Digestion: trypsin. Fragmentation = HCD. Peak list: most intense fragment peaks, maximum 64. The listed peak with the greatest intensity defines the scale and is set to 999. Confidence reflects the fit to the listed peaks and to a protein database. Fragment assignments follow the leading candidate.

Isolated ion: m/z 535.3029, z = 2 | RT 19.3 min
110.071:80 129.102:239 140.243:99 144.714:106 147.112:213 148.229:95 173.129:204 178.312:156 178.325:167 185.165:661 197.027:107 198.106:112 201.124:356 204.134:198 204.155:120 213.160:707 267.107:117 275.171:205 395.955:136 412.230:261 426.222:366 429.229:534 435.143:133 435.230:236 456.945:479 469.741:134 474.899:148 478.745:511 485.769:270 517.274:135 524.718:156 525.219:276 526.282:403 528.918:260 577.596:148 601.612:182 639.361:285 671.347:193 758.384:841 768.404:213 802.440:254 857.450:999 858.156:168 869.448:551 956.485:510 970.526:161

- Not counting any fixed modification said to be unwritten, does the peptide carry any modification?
  The answer is no.

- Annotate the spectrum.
  y1 +K (147.112) | y2 +G (204.134) | y3 +A (275.171) | y7 (671.347) | y8 +S (758.384) | y9 +V (857.450) | y9^2+ (429.229) | y10 +L (970.526) | y10^2+ (485.769) | b2 +VL (213.160) | y1-H2O (129.102) | a2 (185.165) | H immonium (110.071)

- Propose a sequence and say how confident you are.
  VLVSAHTSAGK - secure